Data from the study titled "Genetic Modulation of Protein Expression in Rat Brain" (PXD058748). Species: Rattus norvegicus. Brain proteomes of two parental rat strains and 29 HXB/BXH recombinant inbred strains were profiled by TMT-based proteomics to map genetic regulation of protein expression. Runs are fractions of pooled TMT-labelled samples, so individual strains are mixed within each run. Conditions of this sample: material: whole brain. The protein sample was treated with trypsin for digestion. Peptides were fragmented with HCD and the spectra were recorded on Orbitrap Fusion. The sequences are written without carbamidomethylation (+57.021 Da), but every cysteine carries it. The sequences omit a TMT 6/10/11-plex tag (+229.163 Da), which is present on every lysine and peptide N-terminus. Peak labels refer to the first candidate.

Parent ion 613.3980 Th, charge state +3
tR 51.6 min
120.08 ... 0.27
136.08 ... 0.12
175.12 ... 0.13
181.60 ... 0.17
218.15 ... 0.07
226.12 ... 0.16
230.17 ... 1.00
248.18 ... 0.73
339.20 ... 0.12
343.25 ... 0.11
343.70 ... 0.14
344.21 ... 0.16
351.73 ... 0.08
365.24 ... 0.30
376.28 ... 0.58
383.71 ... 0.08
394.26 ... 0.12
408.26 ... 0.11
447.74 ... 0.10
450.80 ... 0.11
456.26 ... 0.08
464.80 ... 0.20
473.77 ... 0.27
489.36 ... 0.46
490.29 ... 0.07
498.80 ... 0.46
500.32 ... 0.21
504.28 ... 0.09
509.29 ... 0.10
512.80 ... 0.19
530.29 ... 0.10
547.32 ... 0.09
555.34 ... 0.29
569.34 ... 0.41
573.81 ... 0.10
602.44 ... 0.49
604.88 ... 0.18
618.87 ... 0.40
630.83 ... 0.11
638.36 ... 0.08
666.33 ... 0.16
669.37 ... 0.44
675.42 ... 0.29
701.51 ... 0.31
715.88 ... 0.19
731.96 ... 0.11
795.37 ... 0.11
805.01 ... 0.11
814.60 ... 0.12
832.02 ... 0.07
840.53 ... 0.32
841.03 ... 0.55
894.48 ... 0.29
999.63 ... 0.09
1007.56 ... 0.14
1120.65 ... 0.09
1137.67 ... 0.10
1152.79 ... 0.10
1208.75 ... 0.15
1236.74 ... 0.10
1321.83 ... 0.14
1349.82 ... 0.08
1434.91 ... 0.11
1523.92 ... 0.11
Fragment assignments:
- 226.12: int. PQ
- 230.17: tag ion
- 339.20: int. PQL
- 343.70: b3^2
- 344.21: b1
- 376.28: y1
- 383.71: b4-17^2
- 447.74: b5-17^2
- 456.26: b5^2
- 489.36: y2
- 504.28: b6-17^2
- 512.80: b6^2
- 530.29: b2
- 569.34: b7^2
- 602.44: y3
- 618.87: b8^2
- 669.37: b3-17
- 675.42: b9^2
- 701.51: y4
- 731.96: b10^2
- 814.60: y5
- 894.48: b5-17
- 1007.56: b6-17
- 1120.65: b7-17
- 1137.67: b7
- 1152.79: y8
- 1208.75: a8
- 1236.74: b8
- 1321.83: a9
- 1349.82: b9
Putative peptide: NWRPQLLVLLK
ID confidence: confident, 99%
Lower-ranked matches: none found
Precursor mass error: +0.8 ppm
Explained intensity: 53%
Cleavages seen: 9 of 10
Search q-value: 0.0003
Precursor neutral mass: 1837.172 Da
Order taken from the database: P4-Q5